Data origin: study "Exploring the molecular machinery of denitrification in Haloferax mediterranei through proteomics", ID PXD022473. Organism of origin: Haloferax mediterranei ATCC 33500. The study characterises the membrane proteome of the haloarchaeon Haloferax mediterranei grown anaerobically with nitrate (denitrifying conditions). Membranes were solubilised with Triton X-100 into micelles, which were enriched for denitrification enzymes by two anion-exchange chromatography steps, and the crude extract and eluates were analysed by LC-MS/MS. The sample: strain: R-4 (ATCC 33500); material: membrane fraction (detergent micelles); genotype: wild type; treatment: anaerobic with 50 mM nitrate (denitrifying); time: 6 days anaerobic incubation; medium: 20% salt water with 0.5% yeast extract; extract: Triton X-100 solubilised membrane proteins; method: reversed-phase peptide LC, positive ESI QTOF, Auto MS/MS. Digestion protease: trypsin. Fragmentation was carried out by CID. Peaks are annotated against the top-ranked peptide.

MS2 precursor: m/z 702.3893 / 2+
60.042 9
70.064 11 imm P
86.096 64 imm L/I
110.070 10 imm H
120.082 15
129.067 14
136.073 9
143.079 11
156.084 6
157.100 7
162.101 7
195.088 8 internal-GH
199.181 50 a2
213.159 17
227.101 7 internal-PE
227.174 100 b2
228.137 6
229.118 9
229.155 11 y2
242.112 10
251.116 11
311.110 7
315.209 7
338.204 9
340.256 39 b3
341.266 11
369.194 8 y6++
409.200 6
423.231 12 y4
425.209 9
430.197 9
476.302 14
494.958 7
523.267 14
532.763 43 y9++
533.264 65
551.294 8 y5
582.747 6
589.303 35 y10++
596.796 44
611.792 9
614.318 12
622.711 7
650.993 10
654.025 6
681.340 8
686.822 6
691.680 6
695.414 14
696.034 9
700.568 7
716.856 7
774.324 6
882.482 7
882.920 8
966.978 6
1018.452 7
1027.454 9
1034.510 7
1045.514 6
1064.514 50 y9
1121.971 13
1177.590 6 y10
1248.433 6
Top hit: ILLPETWQGHPL
Match probability: 99%
Mods: none
Matched intensity: 47%
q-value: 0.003
Precursor neutral mass: 1402.764 Da
Specificity: one end was not made by the enzyme